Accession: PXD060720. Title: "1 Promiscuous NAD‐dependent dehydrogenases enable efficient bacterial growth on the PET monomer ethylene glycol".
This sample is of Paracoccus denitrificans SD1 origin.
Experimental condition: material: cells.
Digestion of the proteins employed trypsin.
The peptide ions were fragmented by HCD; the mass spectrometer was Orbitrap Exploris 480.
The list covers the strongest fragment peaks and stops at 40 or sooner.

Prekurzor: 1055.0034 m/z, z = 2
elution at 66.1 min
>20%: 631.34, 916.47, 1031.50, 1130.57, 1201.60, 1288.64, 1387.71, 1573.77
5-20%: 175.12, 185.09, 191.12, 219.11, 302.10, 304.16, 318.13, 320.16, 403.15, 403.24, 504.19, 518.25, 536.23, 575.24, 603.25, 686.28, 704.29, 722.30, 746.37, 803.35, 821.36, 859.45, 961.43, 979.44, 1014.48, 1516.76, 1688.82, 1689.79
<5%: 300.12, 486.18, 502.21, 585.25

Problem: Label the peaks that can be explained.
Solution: 175.12 (y1 +R), 304.16 (y2 +E), 631.34 (y5 +LDV), 746.37 (y6 +D), 859.45 (y7 +I), 916.47 (y8 +G), 1031.50 (y9 +N(deam)), 1130.57 (y10 +V), 1201.60 (y11 +A), 1288.64 (y12 +S), 1387.71 (y13 +V), 1516.76 (y14 +E), 1573.77 (y15 +G), 219.11 (b2 +FA), 320.16 (b3 +T), 536.23 (b5 +TD), 722.30 (b7 +GE), 821.36 (b8 +V), 979.44 (b10 +SA), 1014.48 (y9-NH3), 704.29 (b7-H2O), 803.35 (b8-H2O), 961.43 (b10-H2O), 191.12 (a2), 300.12 (internal TTD-H2O), 302.10 (internal DGE), 318.13 (internal TTD), 403.15 (internal TDGE)

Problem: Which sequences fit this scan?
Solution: FATTDGEVSAVN(deam)GIDLDVER (0.99)

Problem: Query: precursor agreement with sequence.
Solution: The deviation from the calculated m/z of 1055.0028 is +0.6 ppm.